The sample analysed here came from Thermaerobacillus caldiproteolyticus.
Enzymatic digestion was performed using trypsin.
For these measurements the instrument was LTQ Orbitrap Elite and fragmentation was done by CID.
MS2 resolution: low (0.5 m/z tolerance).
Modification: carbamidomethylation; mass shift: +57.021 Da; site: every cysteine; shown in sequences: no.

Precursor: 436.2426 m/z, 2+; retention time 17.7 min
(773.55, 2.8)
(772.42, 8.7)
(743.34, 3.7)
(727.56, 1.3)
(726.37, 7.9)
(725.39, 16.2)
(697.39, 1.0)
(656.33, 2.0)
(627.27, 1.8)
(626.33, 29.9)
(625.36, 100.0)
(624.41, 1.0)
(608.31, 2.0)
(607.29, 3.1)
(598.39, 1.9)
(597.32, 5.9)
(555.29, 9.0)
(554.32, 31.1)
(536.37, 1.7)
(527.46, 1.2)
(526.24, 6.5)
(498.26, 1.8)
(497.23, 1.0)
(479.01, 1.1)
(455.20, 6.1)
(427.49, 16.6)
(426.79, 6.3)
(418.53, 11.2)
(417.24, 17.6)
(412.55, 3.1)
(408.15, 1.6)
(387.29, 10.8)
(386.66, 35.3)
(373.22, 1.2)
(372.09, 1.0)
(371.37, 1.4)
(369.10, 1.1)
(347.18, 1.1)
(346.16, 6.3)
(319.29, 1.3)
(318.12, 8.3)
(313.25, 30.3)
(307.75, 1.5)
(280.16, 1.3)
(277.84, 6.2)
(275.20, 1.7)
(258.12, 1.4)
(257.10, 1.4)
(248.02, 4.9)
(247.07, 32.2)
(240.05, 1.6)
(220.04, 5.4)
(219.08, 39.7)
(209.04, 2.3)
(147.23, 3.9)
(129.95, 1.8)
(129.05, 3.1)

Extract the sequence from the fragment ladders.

The precursor's neutral mass is 870.471 Da, given m/z 436.2426 and charge 2+.

From the C-terminus, the y series, with water plus one proton (19.018) as its origin:
y1 147.23: +128.21 = K/Q
y3 346.16: +198.93 = a gap consistent with A + K/Q
y4 417.24: +71.08 = A
y5 554.32: +137.08 = H
y6 625.36: +71.04 = A
y7 772.42: +147.06 = F
Last y ion to MH+: 99.06 = V

The b series is read from the N-terminus and starts from a proton (1.007):
b2 247.07: +246.06 = a gap consistent with D + M, or F + V, or M(+15.99) + V
b3 318.12: +71.05 = A
b4 455.20: +137.08 = H
b5 526.24: +71.04 = A
b6 597.32: +71.08 = A
b7 725.39: +128.07 = K/Q
Remaining mass between the last b ion and MH+ - H2O: 128.08 = K/Q

Peptide matched to the spectrum: VFAHAAQK, computed mass 870.471 Da. Telling K from Q takes more than these masses.

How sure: almost certain, 99%
Assigned peaks:
129.05: y1-18
147.23: y1
209.04: y4^2
219.08: a2
247.07: b2
277.84: y5^2
313.25: y6^2
318.12: b3
346.16: y3
386.66: y7^2
417.24: y4
427.49: parent-18^2
455.20: b4
526.24: b5
554.32: y5
555.29: y5 iso1
597.32: b6
598.39: b6 iso1
607.29: y6-18
625.36: y6
626.33: y6 iso1
725.39: b7
726.37: b7 iso1
772.42: y7
773.55: y7 iso1